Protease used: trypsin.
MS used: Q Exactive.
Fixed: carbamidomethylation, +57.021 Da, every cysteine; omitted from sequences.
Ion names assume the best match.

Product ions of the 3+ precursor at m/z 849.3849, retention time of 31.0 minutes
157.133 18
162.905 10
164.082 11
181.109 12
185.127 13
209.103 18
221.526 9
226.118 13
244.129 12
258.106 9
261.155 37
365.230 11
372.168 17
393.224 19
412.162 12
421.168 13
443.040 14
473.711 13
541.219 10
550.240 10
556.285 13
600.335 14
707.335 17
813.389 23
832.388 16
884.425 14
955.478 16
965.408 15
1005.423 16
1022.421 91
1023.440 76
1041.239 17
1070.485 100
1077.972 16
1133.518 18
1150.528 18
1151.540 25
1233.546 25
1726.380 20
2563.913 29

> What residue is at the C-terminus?
Lysine, written K.

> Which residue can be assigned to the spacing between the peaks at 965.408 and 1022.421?
The distance between the peaks is 57.013, which fits the residue mass of glycine (G), 57.021.

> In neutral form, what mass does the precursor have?
2545.133 Da. Working: subtract the proton mass 1.00728 from the m/z, then multiply by 3.

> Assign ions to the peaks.
261.16 → y2 +NK
707.34 → y7
965.41 → y9 +EE
1022.42 → y10 +G
1150.53 → y11 +K
185.13 → b2 +AI
393.22 → b4 +AH
556.29 → b5 +Y
813.39 → b7 +EQ
884.43 → b8 +A
955.48 → b9 +A
1070.49 → b10 +D
1233.55 → b11 +Y
244.13 → y2-NH3
1005.42 → y10-NH3
1133.52 → y11-NH3
157.13 → a2
365.23 → a4
181.11 → int AH-CO
209.10 → int AH
258.11 → int EQ
372.17 → int AHY
421.17 → int YEQ
1151.54 → y11 iso1

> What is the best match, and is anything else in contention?
AIAHYEQAADYYKGEESNSSANK (confidence 99%)

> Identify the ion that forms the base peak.
Peak m/z 1070.485 -> b10: the first 10 residues (AIAHYEQAAD), charge 1+.

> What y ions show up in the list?
y2, y7, y9, y10 and y11.

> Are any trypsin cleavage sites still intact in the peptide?
The chain stayed uncut after K13, which makes 1.